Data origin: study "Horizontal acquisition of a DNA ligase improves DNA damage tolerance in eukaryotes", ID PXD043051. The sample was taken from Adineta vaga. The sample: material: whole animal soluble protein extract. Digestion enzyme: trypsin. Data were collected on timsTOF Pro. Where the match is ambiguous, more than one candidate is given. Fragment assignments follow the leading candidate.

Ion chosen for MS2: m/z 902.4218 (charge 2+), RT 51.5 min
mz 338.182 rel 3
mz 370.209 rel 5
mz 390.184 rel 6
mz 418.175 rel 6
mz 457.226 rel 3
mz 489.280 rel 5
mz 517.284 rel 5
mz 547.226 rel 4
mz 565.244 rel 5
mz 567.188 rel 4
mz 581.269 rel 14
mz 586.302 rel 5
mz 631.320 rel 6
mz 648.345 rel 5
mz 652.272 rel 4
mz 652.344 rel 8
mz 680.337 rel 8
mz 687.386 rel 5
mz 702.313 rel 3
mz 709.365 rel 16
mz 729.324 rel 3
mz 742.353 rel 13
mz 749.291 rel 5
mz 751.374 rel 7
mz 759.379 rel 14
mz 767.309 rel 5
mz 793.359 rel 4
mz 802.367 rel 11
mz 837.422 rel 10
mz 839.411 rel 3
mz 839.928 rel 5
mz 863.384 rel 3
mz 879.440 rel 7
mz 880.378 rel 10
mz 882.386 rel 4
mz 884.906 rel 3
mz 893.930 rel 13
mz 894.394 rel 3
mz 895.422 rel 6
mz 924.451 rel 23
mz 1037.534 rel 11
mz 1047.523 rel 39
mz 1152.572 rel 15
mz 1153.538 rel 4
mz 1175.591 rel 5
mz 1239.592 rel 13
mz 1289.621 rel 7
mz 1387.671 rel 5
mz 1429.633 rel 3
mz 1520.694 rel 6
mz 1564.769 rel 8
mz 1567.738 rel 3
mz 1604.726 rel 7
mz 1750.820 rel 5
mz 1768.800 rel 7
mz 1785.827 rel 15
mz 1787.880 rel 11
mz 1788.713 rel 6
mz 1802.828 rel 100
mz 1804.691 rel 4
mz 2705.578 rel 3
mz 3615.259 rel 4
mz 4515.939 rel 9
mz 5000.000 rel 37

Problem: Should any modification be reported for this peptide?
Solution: Yes, namely carbamidomethylation on C4.

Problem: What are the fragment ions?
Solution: 390.184 a4 | 418.175 b4 | 489.280 y4 | 547.226 b5-18 | 565.244 b5 | 652.272 b6 | 652.344 y5 | 709.365 y6 | 749.291 b7-18 | 767.309 b7 | 793.359 y14-18^2+ | 802.367 y14^2+ | 837.422 y7 | 880.378 b8 | 924.451 y8 | 1037.534 y9 | 1152.572 y10 | 1239.592 y11

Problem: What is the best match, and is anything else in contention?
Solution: TVGC[+57.0215]FSDLSQGYQSVR
ID confidence: very high